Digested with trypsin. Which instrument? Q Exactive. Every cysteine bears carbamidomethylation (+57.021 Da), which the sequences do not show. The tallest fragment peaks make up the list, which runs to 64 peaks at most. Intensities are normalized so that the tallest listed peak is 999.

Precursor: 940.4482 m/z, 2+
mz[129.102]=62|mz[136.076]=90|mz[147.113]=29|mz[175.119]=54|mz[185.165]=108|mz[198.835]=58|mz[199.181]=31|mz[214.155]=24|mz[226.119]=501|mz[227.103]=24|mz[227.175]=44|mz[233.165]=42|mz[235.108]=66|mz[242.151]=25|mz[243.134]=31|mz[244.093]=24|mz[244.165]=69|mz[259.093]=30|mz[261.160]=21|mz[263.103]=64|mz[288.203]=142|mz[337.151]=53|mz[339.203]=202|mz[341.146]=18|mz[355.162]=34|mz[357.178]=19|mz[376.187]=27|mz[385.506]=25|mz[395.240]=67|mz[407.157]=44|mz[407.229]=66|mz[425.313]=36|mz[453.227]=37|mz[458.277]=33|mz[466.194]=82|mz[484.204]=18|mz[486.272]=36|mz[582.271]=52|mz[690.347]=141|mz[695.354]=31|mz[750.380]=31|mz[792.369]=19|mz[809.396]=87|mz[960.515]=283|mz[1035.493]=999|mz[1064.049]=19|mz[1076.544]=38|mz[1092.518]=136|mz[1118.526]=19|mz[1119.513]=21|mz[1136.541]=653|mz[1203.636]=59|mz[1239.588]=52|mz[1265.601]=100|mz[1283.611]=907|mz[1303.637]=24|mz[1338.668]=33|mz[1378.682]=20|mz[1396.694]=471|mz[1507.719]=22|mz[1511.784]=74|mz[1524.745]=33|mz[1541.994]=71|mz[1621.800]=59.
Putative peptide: EEPQLFTPENIEMFR [very strong]
Modifications: none
Theoretical neutral mass: 1878.8822 Da
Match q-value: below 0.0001
Ions assigned: 175.119 -> y1, 214.155 -> int QL-CO, 226.119 -> int PQ, 227.103 -> int EP, 233.165 -> int LF-CO, 242.151 -> int QL, 243.134 -> int IE, 244.093 -> int EN, 259.093 -> b2, 261.160 -> int LF, 337.151 -> int EPQ-H2O, 339.203 -> int PQL, 341.146 -> int PEN, 355.162 -> int EPQ, 357.178 -> int ENI, 453.227 -> y3, 466.194 -> b4-H2O, 484.204 -> b4, 486.272 -> int PQLF, 582.271 -> y4, 695.354 -> y5, 792.369 -> y6-NH3, 809.396 -> y6, 1035.493 -> y8, 1118.526 -> y9-H2O, 1119.513 -> y9-NH3, 1136.541 -> y9, 1265.601 -> y10-H2O, 1283.611 -> y10, 1378.682 -> y11-H2O, 1396.694 -> y11, 1507.719 -> y12-NH3, 1524.745 -> y12, 1621.800 -> y13